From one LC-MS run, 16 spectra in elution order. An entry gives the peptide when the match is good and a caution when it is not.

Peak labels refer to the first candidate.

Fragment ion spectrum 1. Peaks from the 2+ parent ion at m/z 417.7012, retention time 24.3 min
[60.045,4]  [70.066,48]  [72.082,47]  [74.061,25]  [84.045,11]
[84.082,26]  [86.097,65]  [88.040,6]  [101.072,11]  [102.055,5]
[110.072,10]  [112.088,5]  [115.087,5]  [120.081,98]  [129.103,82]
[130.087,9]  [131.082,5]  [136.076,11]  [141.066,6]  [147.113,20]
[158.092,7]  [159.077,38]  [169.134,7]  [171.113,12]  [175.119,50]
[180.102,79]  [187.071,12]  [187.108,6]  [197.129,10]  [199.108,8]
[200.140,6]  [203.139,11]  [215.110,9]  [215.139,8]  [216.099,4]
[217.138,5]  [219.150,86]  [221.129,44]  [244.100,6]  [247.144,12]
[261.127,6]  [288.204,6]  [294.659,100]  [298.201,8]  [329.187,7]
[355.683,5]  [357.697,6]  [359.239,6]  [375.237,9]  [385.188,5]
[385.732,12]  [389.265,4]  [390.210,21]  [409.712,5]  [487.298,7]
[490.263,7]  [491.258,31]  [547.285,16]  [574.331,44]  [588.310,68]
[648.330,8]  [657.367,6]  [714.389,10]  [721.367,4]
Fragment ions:
175.12	y1
375.24	y3
490.26	y4
547.29	y5
648.33	y6
187.07	b2
158.09	y1-NH3
88.04	a1
159.08	a2
60.05	imm(S)
74.06	imm(T)
86.10	imm(L/I)
112.09	imm(R-NH3)
Candidates: {"DATGDLSR": "high"}
Modified residues: none | Matched intensity: 19% | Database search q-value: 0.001

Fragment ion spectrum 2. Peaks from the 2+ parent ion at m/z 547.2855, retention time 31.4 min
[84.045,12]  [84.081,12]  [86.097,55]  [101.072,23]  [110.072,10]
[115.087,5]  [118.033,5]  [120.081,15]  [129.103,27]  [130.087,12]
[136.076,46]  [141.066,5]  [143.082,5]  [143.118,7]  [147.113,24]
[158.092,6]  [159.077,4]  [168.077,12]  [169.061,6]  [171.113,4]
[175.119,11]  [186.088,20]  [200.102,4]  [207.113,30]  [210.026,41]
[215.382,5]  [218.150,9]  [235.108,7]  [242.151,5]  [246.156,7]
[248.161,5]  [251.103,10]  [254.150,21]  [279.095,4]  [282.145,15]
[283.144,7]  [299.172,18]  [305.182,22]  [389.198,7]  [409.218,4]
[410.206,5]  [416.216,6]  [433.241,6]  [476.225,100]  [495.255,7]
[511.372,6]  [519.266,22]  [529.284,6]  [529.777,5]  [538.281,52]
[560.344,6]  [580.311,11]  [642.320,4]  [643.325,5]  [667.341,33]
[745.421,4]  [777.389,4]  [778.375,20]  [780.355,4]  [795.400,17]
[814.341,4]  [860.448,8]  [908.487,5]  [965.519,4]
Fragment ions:
147.11	y1
248.16	y2
305.18	y3
433.24	y4
580.31	y5
667.34	y6
795.40	y7
908.49	y8
186.09	b2
299.17	b3
129.10	y1-H2O
130.09	y1-NH3
416.22	y4-NH3
777.39	y7-H2O
778.38	y7-NH3
389.20	y7-H2O 2+
168.08	b2-H2O
169.06	b2-NH3
282.15	b3-NH3
409.22	b4-H2O
410.21	b4-NH3
643.33	b6-H2O
101.07	a1
158.09	a2
538.28	parent-H2O 2+
141.07	int(GT-H2O)
143.12	int(GI-CO)
159.08	int(GT)
171.11	int(GI)
207.11	int(SF-CO)
235.11	int(SF)
242.15	int(IQ)
84.05	imm(Q-NH3)
84.08	imm(K-NH3)
86.10	imm(L/I)
120.08	imm(F)
Candidates: {"QGIQSFQGTK": "high"}
Modified residues: none | Matched intensity: 58% | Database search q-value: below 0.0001

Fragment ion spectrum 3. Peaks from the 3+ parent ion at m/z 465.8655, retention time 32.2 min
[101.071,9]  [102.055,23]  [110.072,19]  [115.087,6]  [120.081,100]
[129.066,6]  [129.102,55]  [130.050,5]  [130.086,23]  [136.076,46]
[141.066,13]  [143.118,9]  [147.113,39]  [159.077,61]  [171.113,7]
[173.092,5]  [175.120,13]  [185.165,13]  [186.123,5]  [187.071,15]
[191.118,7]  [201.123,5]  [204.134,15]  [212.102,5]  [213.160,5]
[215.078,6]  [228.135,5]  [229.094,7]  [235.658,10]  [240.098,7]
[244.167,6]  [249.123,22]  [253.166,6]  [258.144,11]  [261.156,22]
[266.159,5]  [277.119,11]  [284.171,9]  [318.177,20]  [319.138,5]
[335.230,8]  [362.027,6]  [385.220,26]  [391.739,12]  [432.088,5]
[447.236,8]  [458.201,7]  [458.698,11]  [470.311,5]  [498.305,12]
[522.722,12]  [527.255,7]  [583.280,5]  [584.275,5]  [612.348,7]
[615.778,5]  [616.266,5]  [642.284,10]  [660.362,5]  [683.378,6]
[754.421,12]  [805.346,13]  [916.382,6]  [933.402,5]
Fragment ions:
147.11	y1
284.17	y2
527.26	y4
642.28	y5
805.35	y6
933.40	y7
187.07	b2
129.10	y1-H2O
130.09	y1-NH3
266.16	y2-H2O
916.38	y7-NH3
458.20	y7-H2O 2+
458.70	y7-NH3 2+
522.72	y8-H2O 2+
159.08	a2
249.12	int(FE-CO)
277.12	int(FE)
101.07	imm(Q)
102.06	imm(E)
110.07	imm(H)
120.08	imm(F)
136.08	imm(Y)
Candidates: {"DAFEQYDNEHK": "high"}
Modified residues: none | Matched intensity: 59% | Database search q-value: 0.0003

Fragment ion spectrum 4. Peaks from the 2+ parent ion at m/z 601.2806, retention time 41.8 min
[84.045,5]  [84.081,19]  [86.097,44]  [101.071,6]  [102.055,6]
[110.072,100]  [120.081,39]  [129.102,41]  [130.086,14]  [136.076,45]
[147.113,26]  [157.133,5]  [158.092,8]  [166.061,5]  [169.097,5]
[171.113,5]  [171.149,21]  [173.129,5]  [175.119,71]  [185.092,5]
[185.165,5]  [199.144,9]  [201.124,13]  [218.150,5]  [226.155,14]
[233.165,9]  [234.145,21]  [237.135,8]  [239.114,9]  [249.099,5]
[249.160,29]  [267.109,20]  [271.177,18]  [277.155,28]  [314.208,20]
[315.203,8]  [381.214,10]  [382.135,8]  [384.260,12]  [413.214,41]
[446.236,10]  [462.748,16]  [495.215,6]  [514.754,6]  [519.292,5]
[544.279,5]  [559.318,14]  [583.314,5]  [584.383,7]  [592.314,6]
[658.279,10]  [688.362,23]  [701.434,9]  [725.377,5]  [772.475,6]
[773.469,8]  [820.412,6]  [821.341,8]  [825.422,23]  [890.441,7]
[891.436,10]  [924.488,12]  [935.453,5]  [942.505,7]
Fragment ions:
147.11	y1
234.15	y2
381.21	y3
544.28	y4
820.41	y6
935.45	y7
267.11	b2
382.14	b3
495.22	b4
658.28	b5
821.34	b6
129.10	y1-H2O
130.09	y1-NH3
249.10	b2-H2O
239.11	a2
84.05	imm(E-H2O)
84.08	imm(K-NH3)
86.10	imm(L/I)
102.06	imm(E)
110.07	imm(H)
120.08	imm(F)
136.08	imm(Y)
Candidates: {"HEDIYYFSK": "high"}
Modified residues: none | Matched intensity: 46% | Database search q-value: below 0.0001

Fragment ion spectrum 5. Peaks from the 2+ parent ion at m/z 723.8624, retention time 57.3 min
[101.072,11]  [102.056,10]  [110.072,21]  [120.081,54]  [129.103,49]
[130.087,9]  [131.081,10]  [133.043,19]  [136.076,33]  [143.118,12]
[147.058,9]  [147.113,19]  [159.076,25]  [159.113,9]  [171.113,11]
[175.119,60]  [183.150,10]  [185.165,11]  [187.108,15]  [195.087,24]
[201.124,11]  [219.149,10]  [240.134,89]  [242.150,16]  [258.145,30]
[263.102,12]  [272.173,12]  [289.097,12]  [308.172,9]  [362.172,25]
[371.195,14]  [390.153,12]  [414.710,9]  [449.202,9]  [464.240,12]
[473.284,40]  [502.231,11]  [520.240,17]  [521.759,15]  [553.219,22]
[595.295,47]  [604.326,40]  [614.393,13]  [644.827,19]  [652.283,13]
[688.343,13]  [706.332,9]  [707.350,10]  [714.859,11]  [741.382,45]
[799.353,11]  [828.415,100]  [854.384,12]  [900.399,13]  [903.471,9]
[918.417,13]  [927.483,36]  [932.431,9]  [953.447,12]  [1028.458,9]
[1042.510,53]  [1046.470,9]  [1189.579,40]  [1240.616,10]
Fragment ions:
175.12	y1
473.28	y4
604.33	y5
741.38	y6
371.20	y6 2+
828.42	y7
414.71	y7 2+
927.48	y8
464.24	y8 2+
1042.51	y9
521.76	y9 2+
1189.58	y10
595.30	y10 2+
644.83	y11 2+
688.34	y12 2+
159.08	b2
258.15	b3
520.24	b5
240.13	b3-H2O
502.23	b5-H2O
131.08	a2
714.86	parent-H2O 2+
159.11	int(SV-CO)
187.11	int(SV)
242.15	int(QI)
263.10	int(FD)
362.17	int(VFD)
449.20	int(SVFD)
101.07	imm(Q)
110.07	imm(H)
120.08	imm(F)
Candidates: {"ASVFDVSHMGQIR": "high"}
Modified residues: none | Matched intensity: 67% | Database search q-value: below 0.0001

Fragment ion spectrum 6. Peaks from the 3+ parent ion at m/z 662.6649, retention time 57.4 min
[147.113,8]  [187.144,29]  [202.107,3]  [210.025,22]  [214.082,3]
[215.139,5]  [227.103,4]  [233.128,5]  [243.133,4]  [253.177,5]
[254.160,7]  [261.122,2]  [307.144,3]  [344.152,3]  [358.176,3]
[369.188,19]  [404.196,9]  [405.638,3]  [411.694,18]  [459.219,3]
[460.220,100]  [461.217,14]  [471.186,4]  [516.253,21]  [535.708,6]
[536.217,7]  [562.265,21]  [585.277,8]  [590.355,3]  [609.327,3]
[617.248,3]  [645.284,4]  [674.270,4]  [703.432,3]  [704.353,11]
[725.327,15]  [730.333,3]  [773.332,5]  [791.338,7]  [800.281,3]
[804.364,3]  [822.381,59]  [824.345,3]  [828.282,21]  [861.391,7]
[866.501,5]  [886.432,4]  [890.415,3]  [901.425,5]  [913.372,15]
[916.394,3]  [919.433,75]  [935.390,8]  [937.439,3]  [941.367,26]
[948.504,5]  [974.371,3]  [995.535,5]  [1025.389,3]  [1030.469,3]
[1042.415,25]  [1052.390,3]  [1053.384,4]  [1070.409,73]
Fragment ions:
147.11	y1
609.33	y5
948.50	y8
886.43	y15 2+
215.14	b2
187.14	a2
Candidates: {"TINLSHENEPEIYDAIK": "fairly high"}
Modified residues: none | Matched intensity: 7% | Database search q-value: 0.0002

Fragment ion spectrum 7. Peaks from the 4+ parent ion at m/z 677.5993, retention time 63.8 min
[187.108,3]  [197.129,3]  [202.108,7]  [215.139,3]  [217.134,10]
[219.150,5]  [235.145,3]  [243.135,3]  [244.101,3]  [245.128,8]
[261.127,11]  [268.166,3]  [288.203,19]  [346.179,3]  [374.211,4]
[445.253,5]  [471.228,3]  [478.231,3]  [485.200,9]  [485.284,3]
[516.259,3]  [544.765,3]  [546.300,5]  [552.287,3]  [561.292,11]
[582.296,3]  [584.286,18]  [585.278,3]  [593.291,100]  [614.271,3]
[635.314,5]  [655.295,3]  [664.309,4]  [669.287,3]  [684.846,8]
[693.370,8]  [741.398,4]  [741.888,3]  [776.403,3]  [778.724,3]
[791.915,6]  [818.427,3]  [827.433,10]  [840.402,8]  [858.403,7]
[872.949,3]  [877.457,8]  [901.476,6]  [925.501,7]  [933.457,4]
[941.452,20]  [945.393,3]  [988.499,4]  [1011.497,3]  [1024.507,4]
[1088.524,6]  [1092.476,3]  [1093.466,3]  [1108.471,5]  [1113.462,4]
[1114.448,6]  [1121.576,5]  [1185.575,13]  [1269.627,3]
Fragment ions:
288.20	y2
561.29	y5
901.48	y8
988.50	y9
1269.63	y12
635.31	y12 2+
684.85	y13 2+
741.40	y14 2+
791.92	y15 2+
827.43	y16 2+
925.50	y18 2+
778.72	y23 3+
261.13	b2
374.21	b3
858.40	b8
818.43	y16-H2O 2+
197.13	b2-CH4SO
840.40	b8-H2O
485.20	int(PSQGD)
Candidates: {"LM(+15.99)LPSQGDPVATLVGSHSPDKASDIR": "high"}
Modified residues: oxidation on M2 | Matched intensity: 29% | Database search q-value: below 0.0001
Probable co-eluting peptide: AVPFTM(+15.99)FTGGVGR (2+, m/z 678.34): b3 268.17, y5 445.25, y6 546.30, y7 693.37, y9 941.45, y10 1088.52, y11 1185.58

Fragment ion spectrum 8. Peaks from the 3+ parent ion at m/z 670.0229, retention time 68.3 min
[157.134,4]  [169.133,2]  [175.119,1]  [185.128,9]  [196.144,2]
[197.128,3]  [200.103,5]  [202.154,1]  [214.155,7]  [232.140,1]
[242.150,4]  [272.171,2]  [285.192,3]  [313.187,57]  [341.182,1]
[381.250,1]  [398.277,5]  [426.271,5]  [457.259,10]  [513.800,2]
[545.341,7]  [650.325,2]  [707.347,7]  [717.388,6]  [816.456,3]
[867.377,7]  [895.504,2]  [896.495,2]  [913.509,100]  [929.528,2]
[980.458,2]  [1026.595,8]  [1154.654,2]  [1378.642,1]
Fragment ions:
175.12	y1
272.17	y2
650.33	y6
707.35	y7
867.38	y8
980.46	y9
185.13	b2
242.15	b3
929.53	b9
157.13	a2
214.16	a3
Candidates: {"LAGLFKPAMVIC(+57.02)GGSAYPR": "high"}
Modified residues: carbamidomethylation on C12 | Matched intensity: 17% | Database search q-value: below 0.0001
Probable co-eluting peptide: IAQIPVGDSLLGR (2+, m/z 669.89): y2 232.14, b3 313.19, b4 426.27, y5 545.34, y7 717.39, y8 816.46, y9 913.51, y10 1026.60, y11 1154.65

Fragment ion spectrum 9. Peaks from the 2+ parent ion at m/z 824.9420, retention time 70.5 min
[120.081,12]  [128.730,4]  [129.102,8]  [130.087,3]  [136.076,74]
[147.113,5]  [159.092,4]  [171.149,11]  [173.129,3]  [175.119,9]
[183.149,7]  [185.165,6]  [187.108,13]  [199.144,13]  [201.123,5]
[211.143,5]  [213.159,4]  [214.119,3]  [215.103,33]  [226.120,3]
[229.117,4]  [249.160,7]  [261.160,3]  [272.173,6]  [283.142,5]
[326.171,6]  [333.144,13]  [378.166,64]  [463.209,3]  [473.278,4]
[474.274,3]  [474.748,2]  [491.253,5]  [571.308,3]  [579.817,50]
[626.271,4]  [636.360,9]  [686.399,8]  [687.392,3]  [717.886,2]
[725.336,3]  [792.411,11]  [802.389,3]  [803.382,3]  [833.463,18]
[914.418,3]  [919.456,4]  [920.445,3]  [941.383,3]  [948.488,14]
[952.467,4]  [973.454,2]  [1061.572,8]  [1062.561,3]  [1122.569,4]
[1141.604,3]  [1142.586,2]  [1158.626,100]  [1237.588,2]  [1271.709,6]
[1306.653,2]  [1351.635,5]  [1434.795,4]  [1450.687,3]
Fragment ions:
175.12	y1
272.17	y2
686.40	y6
833.46	y7
948.49	y8
474.75	y8 2+
1061.57	y9
1158.63	y10
579.82	y10 2+
1271.71	y11
636.36	y11 2+
717.89	y12 2+
215.10	b2
378.17	b3
491.25	b4
1141.60	y10-NH3
571.31	y10-NH3 2+
187.11	a2
183.15	int(LP-CO)
201.12	int(LD-CO)
211.14	int(LP)
229.12	int(LD)
326.17	int(PLD)
473.28	int(VYLP)
120.08	imm(F)
136.08	imm(Y)
Candidates: {"DVYLPLDFGTQKPR": "high"}
Modified residues: none | Matched intensity: 73% | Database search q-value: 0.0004
Probable co-eluting peptide: VVVNDGLEEAYAELK (2+, m/z 824.93): y1 147.11, b2 199.14, y8 952.47, y10 1122.57, y11 1237.59, y12 1351.64

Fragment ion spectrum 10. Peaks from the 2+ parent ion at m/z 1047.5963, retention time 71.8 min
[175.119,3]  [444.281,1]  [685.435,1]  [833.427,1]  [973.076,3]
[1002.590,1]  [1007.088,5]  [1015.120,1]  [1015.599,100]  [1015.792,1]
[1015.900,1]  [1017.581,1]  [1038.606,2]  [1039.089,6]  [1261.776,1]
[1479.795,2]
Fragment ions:
175.12	y1
833.43	y7
1261.78	b13
1002.59	b11-NH3
1015.60	parent-CH4SO 2+
1038.61	parent-H2O 2+
1039.09	parent-NH3 2+
Candidates: {"RLVVIGGGPIGLELAQAM(+15.99)QR": "low"}

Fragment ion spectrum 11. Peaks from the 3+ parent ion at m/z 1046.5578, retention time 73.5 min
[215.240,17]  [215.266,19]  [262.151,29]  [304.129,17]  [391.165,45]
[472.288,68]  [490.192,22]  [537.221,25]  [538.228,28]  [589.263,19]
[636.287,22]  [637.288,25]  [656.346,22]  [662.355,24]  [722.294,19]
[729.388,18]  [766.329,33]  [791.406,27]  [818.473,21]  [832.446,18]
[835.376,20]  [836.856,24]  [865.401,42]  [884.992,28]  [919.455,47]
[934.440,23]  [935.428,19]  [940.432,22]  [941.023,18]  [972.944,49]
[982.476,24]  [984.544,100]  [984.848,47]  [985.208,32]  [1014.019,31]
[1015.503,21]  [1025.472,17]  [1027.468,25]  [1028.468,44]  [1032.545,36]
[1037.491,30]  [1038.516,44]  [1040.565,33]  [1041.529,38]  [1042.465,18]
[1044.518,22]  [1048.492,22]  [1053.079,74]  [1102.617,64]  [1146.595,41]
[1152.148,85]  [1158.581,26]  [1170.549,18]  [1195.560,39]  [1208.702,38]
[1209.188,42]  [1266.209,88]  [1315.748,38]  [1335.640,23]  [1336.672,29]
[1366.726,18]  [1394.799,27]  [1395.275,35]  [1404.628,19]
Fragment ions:
941.02	y17 2+
984.54	y18 2+
1053.08	y19 2+
1102.62	y20 2+
1152.15	y21 2+
1208.70	y22 2+
1266.21	y23 2+
1315.75	y24 2+
722.29	b7
835.38	b8
934.44	b9
490.19	b5-H2O
589.26	b6-H2O
1015.50	b10-H2O
1040.57	parent-H2O 3+
Candidates: {"ADYGTVDIVVHSLANGPEVTKPLLETSRR": "fairly high"}
Modified residues: none | Matched intensity: 32% | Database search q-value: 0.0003

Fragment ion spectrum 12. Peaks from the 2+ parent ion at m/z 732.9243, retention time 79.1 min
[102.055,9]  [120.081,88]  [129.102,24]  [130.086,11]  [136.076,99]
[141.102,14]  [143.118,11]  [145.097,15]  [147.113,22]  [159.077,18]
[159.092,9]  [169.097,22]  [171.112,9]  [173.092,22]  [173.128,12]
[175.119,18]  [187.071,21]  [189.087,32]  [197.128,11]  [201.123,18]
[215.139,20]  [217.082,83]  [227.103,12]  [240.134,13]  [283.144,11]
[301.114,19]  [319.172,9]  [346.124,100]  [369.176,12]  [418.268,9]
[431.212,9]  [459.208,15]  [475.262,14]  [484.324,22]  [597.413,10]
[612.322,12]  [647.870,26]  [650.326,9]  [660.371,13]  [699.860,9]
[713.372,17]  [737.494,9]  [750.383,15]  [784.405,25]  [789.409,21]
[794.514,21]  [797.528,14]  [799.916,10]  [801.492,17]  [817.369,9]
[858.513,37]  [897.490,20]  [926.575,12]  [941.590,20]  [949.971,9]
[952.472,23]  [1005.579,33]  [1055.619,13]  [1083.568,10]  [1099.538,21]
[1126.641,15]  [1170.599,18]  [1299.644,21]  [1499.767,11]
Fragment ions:
175.12	y1
484.32	y4
597.41	y5
797.53	y7
926.58	y8
1055.62	y9
1126.64	y10
647.87	y12 2+
171.11	b2
650.33	b7-H2O
143.12	a2
102.06	imm(E)
Candidates: {"GIPAAEESLLPVLR": "fairly high"}
Modified residues: none | Matched intensity: 13% | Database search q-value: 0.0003
Probable co-eluting peptide: DAIGNEVTVESWLATHGVGSR (3+, m/z 733.37): b2 187.07, y3 319.17, y5 475.26, y6 612.32, y7 713.37, y8 784.41, y9 897.49, y10 1083.57, y11 1170.60, y12 1299.64, y14 1499.77

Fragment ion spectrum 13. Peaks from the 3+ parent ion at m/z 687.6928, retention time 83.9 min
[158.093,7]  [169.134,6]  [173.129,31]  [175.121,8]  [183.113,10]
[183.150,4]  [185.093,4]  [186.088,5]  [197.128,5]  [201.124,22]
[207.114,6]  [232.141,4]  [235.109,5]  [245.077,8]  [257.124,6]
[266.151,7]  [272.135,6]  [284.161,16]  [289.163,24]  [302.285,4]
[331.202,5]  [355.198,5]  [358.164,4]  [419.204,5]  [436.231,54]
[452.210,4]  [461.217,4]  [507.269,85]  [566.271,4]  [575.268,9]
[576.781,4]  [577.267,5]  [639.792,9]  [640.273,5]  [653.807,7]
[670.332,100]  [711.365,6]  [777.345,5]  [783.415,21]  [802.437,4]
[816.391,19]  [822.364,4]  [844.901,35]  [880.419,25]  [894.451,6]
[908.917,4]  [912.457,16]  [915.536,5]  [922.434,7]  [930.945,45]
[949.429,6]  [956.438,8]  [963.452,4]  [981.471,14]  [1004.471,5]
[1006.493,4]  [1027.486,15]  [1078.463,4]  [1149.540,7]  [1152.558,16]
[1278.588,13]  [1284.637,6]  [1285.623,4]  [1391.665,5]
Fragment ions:
331.20	y3
956.44	y8
1152.56	y10
576.78	y10 2+
186.09	b2
257.12	b3
158.09	a2
Candidates: {"NAALAAAGAVVPVSFDEFPSK": "fairly high"}
Modified residues: none | Matched intensity: 6% | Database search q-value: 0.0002

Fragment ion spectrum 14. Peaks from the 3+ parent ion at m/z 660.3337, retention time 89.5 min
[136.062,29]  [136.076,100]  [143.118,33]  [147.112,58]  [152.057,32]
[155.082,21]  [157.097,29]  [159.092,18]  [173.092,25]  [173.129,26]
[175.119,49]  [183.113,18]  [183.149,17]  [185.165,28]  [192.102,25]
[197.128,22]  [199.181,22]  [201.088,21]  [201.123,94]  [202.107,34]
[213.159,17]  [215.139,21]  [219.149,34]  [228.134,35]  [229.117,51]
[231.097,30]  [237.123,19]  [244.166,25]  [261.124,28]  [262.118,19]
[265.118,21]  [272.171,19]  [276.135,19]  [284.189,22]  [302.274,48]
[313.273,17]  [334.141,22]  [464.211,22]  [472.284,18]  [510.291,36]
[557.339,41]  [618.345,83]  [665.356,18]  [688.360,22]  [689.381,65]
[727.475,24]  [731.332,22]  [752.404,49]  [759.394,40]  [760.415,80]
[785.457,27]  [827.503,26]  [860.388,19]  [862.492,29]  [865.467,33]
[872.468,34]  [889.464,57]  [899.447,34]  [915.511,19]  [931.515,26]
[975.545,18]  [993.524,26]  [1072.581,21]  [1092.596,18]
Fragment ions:
147.11	y1
510.29	y4
899.45	y7
265.12	b2
464.21	b5
237.12	a2
136.08	imm(Y)
Candidates: {"YTAGAFQLDLM(+15.99)EISLYK": "fairly high"}
Modified residues: oxidation on M11 | Matched intensity: 14% | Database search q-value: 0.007

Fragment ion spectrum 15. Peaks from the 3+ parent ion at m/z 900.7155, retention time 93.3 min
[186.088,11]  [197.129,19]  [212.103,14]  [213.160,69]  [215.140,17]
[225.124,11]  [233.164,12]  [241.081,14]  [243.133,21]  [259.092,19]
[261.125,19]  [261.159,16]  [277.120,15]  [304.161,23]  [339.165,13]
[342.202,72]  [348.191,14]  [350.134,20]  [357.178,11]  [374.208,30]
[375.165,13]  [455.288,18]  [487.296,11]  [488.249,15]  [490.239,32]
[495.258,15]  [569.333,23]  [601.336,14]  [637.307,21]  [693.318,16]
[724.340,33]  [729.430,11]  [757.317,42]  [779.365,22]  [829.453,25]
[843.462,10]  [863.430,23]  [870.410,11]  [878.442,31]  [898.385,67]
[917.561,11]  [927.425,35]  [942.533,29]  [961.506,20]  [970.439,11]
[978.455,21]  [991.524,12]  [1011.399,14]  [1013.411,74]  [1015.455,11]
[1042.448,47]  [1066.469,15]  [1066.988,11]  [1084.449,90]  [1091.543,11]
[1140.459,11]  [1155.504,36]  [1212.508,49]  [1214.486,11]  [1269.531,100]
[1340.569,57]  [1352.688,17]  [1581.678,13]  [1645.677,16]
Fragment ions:
348.19	y3
495.26	y4
757.32	y6
870.41	y7
927.43	y8
1042.45	y9
261.16	b2
1011.40	b9
693.32	y6-CH4SO
863.43	y8-CH4SO
978.46	y9-CH4SO
1091.54	y10-CH4SO
1140.46	b10-H2O
1269.53	b11-H2O
233.16	a2
Candidates: {"LFDSNDM(+15.99)TAFEEELDGIDM(+15.99)FSNK": "fairly high"}
Modified residues: oxidation on M7 and oxidation on M19 | Matched intensity: 24% | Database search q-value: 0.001

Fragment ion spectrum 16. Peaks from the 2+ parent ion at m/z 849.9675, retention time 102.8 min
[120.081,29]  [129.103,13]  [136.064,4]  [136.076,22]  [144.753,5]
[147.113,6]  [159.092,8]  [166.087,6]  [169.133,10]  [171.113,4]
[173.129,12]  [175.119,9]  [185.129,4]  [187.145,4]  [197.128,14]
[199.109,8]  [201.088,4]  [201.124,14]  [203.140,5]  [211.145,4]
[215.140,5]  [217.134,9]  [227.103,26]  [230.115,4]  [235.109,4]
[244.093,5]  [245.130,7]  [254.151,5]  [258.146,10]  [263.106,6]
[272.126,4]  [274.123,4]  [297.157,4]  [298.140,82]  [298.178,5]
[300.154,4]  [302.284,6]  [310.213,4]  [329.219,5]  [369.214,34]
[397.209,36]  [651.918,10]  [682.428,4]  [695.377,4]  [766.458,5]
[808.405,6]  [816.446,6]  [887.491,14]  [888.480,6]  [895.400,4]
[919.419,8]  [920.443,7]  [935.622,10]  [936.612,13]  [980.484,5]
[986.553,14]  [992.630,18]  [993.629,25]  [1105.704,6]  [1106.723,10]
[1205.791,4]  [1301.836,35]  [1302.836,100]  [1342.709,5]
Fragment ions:
147.11	y1
816.45	y8
887.49	y9
986.55	y10
201.12	b2
258.15	b3
129.10	y1-H2O
695.38	b7-H2O
173.13	a2
Candidates: {"TVGVDQLVAAVDEALAK": "fairly high"}
Modified residues: none | Matched intensity: 12% | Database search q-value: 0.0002

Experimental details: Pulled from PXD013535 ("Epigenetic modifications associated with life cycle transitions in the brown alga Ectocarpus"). Sample species: Ectocarpus siliculosus. Experimental condition: strain: Ec32; material: histones from isolated nuclei; extract: acid-extracted histones, SDS-PAGE gel band, protease digest. Enzyme: trypsin. These are HCD spectra acquired on Q Exactive HF-X.